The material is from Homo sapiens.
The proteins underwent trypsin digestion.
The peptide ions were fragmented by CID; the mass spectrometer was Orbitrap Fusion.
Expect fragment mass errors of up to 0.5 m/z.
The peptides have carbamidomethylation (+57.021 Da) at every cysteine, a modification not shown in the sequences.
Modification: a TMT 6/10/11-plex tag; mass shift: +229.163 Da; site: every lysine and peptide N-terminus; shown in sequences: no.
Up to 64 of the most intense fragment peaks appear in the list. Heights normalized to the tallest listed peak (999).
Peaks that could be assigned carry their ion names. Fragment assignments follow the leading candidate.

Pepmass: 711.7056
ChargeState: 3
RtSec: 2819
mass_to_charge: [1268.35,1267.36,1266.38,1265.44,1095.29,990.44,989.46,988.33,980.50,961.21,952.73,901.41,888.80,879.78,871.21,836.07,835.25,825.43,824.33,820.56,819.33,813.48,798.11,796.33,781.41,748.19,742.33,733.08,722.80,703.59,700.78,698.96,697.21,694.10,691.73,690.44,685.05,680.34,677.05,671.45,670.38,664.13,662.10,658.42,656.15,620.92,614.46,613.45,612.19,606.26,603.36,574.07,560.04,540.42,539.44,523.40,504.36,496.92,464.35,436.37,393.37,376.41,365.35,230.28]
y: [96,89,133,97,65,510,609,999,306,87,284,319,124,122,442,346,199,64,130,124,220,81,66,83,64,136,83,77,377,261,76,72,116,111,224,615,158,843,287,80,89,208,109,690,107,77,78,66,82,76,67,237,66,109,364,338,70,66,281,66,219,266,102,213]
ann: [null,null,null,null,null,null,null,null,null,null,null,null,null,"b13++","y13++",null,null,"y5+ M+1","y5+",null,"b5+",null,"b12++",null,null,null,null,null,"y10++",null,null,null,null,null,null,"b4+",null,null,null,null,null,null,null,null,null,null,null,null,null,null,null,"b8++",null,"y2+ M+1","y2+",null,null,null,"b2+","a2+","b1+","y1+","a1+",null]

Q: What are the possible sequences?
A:
1) YAPEEGNRYDGIYK (very strong, 99%)

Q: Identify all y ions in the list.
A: y1, y2, y5, y10 and y13.

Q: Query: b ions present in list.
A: b1, b2, b4, b5, b8, b12 and b13.

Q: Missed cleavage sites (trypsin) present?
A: 1, after R8.